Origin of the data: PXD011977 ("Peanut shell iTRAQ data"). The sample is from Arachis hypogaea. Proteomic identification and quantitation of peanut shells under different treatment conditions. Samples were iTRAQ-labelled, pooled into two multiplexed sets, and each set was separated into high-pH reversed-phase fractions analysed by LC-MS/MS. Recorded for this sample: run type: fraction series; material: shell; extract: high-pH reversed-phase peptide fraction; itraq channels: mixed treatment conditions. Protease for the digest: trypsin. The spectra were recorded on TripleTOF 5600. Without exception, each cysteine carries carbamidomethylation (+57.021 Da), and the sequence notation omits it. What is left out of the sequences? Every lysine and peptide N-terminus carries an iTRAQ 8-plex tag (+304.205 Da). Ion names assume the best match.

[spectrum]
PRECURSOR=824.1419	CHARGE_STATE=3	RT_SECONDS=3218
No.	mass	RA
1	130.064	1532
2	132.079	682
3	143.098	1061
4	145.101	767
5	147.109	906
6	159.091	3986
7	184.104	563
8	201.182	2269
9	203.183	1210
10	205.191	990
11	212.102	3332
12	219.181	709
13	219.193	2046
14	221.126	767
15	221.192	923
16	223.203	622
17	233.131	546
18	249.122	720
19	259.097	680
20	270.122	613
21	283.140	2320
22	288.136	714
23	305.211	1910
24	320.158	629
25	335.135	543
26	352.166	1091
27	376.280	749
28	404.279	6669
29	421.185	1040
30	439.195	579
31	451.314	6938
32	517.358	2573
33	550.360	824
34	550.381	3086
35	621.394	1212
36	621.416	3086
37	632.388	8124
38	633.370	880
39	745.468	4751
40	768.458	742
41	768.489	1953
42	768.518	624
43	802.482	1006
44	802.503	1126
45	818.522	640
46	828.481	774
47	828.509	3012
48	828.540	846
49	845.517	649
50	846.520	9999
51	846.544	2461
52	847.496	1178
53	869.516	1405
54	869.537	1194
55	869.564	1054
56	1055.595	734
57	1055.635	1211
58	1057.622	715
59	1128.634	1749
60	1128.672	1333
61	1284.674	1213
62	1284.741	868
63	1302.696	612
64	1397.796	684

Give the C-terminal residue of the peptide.
Lysine, i.e. K.

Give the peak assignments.
451.314 y1+
550.381 y2+
621.416 y3+
768.489 y4+
869.537 y5+
1055.635 y6+
404.279 b1+
517.358 b2+
632.388 b3+
745.468 b4+
846.520 b5+
1057.622 b7+
1128.672 b8+
1302.696 b10+
828.509 b5-H2O+
1397.796 b11-H2O+
376.280 a1+
818.522 a5+
212.102 internal PN
221.126 internal TF-CO
249.122 internal TF
283.140 internal PNA
320.158 internal TFA
159.091 imm W
305.211 whole tag

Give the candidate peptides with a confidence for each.
1) VIDLTPNASSLWTFAVK (0.99)

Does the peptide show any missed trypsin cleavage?
Missed sites: 0.